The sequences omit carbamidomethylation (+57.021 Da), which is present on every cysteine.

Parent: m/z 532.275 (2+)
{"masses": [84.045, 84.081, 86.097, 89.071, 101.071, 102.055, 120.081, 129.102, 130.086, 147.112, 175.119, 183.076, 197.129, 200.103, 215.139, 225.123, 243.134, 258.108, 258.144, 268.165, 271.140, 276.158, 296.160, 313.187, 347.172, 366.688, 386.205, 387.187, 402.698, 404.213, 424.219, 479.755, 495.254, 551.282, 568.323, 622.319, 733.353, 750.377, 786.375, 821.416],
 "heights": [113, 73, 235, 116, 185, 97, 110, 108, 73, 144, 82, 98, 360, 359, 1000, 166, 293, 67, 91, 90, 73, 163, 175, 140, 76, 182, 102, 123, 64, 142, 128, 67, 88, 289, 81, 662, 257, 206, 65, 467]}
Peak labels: y1+ = 147.112; y2+ = 276.158; y3+ = 404.213; y4+ = 551.282; y5+ = 622.319; y6+ = 750.377; y7+ = 821.416; b2+ = 243.134; y1-H2O+ = 129.102; y1-NH3+ = 130.086; y2-H2O+ = 258.144; y3-H2O+ = 386.205; y3-NH3+ = 387.187; y6-NH3+ = 733.353; y6-H2O++ = 366.688; y7-NH3++ = 402.698; b2-H2O+ = 225.123; b3-H2O+ = 296.160; b4-H2O+ = 424.219; b5-H2O+ = 495.254; a1+ = 102.055; a2+ = 215.139; AQ internal = 200.103; QE internal = 258.108; AQA internal = 271.140; LAQ internal = 313.187; QAF internal = 347.172; immonium E-H2O = 84.045; immonium K-NH3 = 84.081; immonium L/I = 86.097; immonium Q = 101.071; immonium F = 120.081
Leading candidate: ELAQAFQEK
Chance of being right: 99%
PTMs: none; Molecular formula: C47H74N12O16; Theoretical neutral mass: 1062.5346 Da; Neutral mass: 1062.535 Da

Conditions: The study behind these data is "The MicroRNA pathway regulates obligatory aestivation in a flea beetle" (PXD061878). Species: Psylliodes chrysocephalus. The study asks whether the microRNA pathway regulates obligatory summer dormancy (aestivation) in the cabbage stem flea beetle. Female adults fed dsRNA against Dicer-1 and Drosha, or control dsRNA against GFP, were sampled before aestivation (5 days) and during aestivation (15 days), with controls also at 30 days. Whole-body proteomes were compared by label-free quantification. Sample details: material: whole body, adult females (pool of 4). Protein cleavage by trypsin. Spectra were acquired by HCD fragmentation; the instrument was Q Exactive.